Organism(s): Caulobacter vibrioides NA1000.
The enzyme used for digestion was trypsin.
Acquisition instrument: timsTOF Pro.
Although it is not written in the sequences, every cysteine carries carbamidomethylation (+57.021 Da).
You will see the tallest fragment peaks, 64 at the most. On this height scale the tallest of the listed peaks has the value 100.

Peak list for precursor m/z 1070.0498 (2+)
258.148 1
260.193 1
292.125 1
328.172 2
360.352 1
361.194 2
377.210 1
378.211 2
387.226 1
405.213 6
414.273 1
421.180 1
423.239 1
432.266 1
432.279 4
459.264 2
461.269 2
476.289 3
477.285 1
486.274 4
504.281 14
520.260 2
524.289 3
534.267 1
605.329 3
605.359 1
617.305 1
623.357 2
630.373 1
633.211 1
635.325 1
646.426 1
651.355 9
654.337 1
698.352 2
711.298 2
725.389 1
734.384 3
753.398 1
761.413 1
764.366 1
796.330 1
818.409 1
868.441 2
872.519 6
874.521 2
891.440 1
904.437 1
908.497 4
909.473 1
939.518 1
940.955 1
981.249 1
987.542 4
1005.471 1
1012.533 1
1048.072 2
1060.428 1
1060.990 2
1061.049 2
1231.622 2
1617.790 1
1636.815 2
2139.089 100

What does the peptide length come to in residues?
It has 20 residues.

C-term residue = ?
Lysine, written K.

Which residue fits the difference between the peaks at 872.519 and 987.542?
The gap is 115.023, which matches aspartate (D), residue mass 115.027.

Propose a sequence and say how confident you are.
FGSLVFTGVEDDPETLATLK
How sure: 99%

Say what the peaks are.
m/z 2139.089: prec
m/z 504.281: b5
m/z 651.355: b6
m/z 405.213: b4
m/z 872.519: y8
m/z 486.274: b5-H2O
m/z 987.542: y9
m/z 908.497: b9
m/z 432.279: y4
m/z 476.289: a5
m/z 734.384: b7-H2O
m/z 623.357: a6
m/z 1231.622: y11
m/z 1061.049: prec-H2O^2+
m/z 260.193: y2
m/z 292.125: b3
m/z 387.226: int(TLAT)
m/z 646.426: y6
m/z 258.148: int(GSL)
m/z 414.273: y4-H2O
m/z 818.409: y15^2+
m/z 1617.790: y15-H2O

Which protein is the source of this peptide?
Bifunctional glutamine synthetase adenylyltransferase/adenylyl-removing enzyme (glnE, Q9A4S7), residues 488 to 507.

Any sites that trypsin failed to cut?
Zero missed sites.

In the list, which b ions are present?
b3, b4, b5, b6 and b9.